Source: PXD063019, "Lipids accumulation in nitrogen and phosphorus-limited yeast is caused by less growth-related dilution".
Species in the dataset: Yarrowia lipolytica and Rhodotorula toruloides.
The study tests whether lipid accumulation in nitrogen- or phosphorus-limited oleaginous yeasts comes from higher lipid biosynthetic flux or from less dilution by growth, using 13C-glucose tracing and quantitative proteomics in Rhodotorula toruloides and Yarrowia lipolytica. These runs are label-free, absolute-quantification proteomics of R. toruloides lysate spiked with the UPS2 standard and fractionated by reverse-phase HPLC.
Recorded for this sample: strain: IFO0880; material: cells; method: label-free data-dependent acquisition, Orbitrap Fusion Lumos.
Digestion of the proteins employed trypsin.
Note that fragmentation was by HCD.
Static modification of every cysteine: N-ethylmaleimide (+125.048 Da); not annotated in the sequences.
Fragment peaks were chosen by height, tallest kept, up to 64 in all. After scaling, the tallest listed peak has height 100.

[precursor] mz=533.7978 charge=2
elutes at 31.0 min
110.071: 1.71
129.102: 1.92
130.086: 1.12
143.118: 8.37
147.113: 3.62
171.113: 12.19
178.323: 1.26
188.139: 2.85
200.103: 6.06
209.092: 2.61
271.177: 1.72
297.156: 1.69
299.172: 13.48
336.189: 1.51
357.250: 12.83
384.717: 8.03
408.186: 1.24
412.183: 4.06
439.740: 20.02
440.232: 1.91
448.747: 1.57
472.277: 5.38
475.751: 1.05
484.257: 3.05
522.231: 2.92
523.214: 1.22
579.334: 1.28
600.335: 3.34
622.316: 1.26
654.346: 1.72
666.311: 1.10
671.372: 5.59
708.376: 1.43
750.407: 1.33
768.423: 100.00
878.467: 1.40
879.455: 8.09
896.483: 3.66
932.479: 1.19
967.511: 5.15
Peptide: VAQPAQDPLK
Assignment confidence: 99%
Modifications: none
Elemental formula: C47H79N13O15
Mass error: -0.8 ppm
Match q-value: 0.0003
Order taken from the database: P8-L9
What each peak is:
mz,ion
129.102,y1-H2O
130.086,y1-NH3
143.118,a2
147.113,y1
171.113,b2
200.103,int. AQ
271.177,a3
297.156,int. AQP
299.172,b3
336.189,y6^2+
357.250,y3
384.717,y7^2+
412.183,int. PAQD
439.740,y8-H2O^2+
440.232,y8-NH3^2+
448.747,y8^2+
472.277,y4
475.751,y9-NH3^2+
600.335,y5
622.316,int. PAQDPL
654.346,y6-NH3
671.372,y6
750.407,y7-H2O
768.423,y7
878.467,y8-H2O
879.455,y8-NH3
896.483,y8
967.511,y9